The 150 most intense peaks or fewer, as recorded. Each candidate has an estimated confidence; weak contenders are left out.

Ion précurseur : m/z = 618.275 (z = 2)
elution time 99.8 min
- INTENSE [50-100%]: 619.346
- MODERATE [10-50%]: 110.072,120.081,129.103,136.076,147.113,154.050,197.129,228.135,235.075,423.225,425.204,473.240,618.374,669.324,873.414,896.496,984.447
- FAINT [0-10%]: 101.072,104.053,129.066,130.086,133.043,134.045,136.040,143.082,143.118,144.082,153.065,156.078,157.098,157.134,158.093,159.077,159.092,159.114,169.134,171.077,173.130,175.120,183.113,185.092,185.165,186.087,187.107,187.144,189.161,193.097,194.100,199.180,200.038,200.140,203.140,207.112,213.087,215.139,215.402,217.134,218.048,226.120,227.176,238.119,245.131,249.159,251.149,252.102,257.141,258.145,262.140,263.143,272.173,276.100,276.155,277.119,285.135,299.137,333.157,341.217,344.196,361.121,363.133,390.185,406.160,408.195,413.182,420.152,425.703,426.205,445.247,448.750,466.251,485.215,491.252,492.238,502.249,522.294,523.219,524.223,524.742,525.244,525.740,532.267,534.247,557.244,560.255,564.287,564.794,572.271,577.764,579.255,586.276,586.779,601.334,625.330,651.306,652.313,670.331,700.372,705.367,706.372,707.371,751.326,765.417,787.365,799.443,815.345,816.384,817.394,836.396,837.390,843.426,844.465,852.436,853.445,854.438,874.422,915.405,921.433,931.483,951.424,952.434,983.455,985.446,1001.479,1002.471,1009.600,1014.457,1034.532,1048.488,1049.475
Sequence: SM[+15.9949]QGFPFYDK
Conf.: firm
Calculated monoisotopic mass: 1234.5329 Da; Intensity explained: 32%; Cleavages seen: 8 of 9; Precursor neutral mass: 1234.535 Da
Peak assignments:
y5 669.324
b2 235.075
imm(Y) 136.076
y8-NH3 984.447
imm(F) 120.081
y7 873.414
y1 147.113
y3 425.204
y1-H2O 129.103
y5 isotope 670.331
y2 262.140
b2-CH4SO 171.077
y8 1001.479
internal-PFYD 523.219
y1-NH3 130.086
parent-CH4SO^2 586.276
y8-NH3 isotope 985.446
b3-CH4SO 299.137
imm(Q) 101.072
y7 isotope 874.422
parent-CH4SO^2 isotope 586.779
internal-PFY 408.195
y4 572.271
y8-H2O 983.455
b4 420.152
internal-QGF 333.157
internal-PFYD isotope 524.223
y8-H2O^2 492.238
y3 isotope 426.205
b3 363.133
y2 isotope 263.143
imm(M) 104.053

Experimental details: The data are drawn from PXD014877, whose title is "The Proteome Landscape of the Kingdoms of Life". The sample: organism: Gallus gallus; fraction: high-pH fraction 7. Cleaved with trypsin. Spectra from Q Exactive, fragmentation method HCD.